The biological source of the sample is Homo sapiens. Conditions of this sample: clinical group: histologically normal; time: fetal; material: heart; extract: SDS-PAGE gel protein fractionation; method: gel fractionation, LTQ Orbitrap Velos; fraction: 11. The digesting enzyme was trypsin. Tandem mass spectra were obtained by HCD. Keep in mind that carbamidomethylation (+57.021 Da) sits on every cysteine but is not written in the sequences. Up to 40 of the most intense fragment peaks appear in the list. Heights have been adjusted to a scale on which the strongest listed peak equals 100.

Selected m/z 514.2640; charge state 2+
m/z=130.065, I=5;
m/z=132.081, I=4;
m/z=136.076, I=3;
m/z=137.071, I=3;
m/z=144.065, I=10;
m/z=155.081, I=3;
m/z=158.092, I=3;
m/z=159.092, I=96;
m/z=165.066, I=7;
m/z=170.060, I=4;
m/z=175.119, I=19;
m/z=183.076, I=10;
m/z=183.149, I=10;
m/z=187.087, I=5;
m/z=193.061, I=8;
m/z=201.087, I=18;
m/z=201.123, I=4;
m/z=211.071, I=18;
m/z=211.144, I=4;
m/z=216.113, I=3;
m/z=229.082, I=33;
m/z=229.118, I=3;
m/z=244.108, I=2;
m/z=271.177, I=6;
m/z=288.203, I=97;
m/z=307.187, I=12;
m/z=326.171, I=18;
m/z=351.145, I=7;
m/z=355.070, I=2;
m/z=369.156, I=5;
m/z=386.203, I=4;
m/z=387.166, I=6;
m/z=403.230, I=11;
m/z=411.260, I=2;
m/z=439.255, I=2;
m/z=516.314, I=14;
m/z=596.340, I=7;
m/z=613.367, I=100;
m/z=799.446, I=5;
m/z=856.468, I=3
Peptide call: (ac)-EGWPLDIR
Confidence: confident, 99%
Formula: C47H70N12O14 | Error: +0.0 ppm | Bond coverage: 7 of 7 | Source protein: Aconitate hydratase, mitochondrial (ACO2, Q99798) | Position in protein: 371-378 | Organism: Homo sapiens | Precursor neutral mass: 1026.513 Da | Order not shown by the fragments: none
Matched peaks:
m/z=130.065, I=5 unassigned;
m/z=132.081, I=4 unassigned;
m/z=136.076, I=3 unassigned;
m/z=137.071, I=3 unassigned;
m/z=144.065, I=10 a1;
m/z=155.081, I=3 unassigned;
m/z=158.092, I=3 y1-NH3;
m/z=159.092, I=96 immonium W;
m/z=165.066, I=7 unassigned;
m/z=170.060, I=4 unassigned;
m/z=175.119, I=19 y1;
m/z=183.076, I=10 unassigned;
m/z=183.149, I=10 int PL-CO;
m/z=187.087, I=5 unassigned;
m/z=193.061, I=8 unassigned;
m/z=201.087, I=18 a2;
m/z=201.123, I=4 int LD-CO;
m/z=211.071, I=18 b2-H2O;
m/z=211.144, I=4 int PL;
m/z=216.113, I=3 int GW-CO;
m/z=229.082, I=33 b2;
m/z=229.118, I=3 int LD;
m/z=244.108, I=2 int GW;
m/z=271.177, I=6 y2-NH3;
m/z=288.203, I=97 y2;
m/z=307.187, I=12 y5 2+;
m/z=326.171, I=18 int PLD;
m/z=351.145, I=7 unassigned;
m/z=355.070, I=2 unassigned;
m/z=369.156, I=5 unassigned;
m/z=386.203, I=4 y3-NH3;
m/z=387.166, I=6 a3;
m/z=403.230, I=11 y3;
m/z=411.260, I=2 unassigned;
m/z=439.255, I=2 int PLDI;
m/z=516.314, I=14 y4;
m/z=596.340, I=7 y5-NH3;
m/z=613.367, I=100 y5;
m/z=799.446, I=5 y6;
m/z=856.468, I=3 y7